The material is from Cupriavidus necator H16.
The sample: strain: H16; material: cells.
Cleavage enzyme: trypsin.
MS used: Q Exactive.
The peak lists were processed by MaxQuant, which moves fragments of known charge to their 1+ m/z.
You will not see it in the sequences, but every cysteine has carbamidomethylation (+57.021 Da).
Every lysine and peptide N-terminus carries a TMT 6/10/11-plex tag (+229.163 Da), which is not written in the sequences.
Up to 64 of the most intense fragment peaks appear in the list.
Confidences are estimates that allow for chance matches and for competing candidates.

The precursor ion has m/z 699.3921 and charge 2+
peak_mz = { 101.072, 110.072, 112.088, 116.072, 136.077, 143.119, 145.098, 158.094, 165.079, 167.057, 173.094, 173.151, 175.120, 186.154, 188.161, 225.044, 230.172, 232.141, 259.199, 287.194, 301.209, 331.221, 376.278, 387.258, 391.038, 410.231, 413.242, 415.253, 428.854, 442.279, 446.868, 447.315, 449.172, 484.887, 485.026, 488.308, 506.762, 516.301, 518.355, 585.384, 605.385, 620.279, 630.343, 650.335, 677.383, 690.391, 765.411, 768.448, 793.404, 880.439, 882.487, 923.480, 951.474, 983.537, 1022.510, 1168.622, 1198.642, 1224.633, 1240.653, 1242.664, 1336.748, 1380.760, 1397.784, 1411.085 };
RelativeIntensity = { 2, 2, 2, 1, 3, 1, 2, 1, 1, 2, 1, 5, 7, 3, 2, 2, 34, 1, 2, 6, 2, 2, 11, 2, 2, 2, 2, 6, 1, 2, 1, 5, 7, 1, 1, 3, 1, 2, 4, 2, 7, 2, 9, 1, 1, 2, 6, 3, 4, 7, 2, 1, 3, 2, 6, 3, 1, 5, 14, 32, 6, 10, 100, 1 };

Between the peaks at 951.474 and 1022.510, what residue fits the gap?
That is a gap of 71.036, so it matches alanine (A) (residue mass 71.037).

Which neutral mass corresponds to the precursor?
1396.770 Da. Working: subtract the proton mass 1.00728 from the m/z, then multiply by 2.

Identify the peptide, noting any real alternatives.
GQTNYSAAK (confidence 99%)

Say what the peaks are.
1397.784 precursor, 230.172 tag ion, 376.278 y1, 630.343 b4, 880.439 b6, 605.385 y4, 1022.510 b8, 765.411 a5, 415.253 b2, 287.194 b1, 447.315 y2, 518.355 y3, 793.404 b5, 768.448 y5, 951.474 b7, 136.077 immonium Y, 488.308 a3, 516.301 b3, 983.537 y7, 387.258 a2, 259.199 a1, 101.072 immonium Q, 690.391 precursor-H2O++, 882.487 y6, 923.480 a7

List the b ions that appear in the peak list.
b1, b2, b3, b4, b5, b6, b7 and b8.

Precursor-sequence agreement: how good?
m/z calculated: 699.3931. Resulting error: -1.4 ppm.

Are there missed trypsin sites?
No missed sites.

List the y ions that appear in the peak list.
y1, y2, y3, y4, y5, y6 and y7.